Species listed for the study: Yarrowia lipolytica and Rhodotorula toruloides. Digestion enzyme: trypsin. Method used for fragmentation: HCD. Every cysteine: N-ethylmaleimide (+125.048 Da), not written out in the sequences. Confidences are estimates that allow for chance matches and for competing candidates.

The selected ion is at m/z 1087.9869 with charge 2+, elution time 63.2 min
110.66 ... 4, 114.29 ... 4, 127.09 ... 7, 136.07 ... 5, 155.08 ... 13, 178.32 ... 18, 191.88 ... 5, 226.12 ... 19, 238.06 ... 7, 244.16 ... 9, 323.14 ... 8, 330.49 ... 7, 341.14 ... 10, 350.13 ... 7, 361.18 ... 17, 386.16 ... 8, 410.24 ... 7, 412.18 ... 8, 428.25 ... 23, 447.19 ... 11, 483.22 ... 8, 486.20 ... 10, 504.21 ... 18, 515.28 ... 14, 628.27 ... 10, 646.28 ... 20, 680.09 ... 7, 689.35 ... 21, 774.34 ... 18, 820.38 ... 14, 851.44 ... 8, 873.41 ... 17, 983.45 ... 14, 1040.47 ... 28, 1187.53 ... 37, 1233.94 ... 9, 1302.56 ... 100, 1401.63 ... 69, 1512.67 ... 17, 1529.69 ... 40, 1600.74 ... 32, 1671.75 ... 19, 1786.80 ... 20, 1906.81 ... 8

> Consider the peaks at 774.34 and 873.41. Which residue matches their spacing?
A gap of 99.07 fits valine (V), residue mass 99.07.

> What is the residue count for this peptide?
21 residues long.

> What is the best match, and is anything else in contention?
GPAYDAAQVDFGYMSSSPSPK (confidence 0.98)

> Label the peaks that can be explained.
127.09 (a2) | 136.07 (imm. Y) | 155.08 (b2) | 226.12 (b3) | 244.16 (y2) | 386.16 (DAAQ internal) | 410.24 (y4-H2O) | 428.25 (y4) | 486.20 (b5-H2O) | 504.21 (b5) | 515.28 (y5) | 628.27 (b7-H2O) | 646.28 (b7) | 689.35 (y7) | 774.34 (b8) | 820.38 (y8) | 873.41 (b9) | 983.45 (y9) | 1040.47 (y10) | 1187.53 (y11) | 1302.56 (y12) | 1401.63 (y13) | 1512.67 (y14-NH3) | 1529.69 (y14) | 1600.74 (y15) | 1671.75 (y16)

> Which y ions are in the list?
y2, y4, y5, y7, y8, y9, y10, y11, y12, y13, y14, y15 and y16.

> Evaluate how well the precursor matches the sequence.
Referenced to the computed m/z of 1087.9886, the error is -1.6 ppm.

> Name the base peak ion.
The annotation at m/z 1302.56 is y12, which stands for the last 12 residues (DFGYMSSSPSPK), charge 1+.

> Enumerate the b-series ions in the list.
b2, b3, b5, b7, b8 and b9.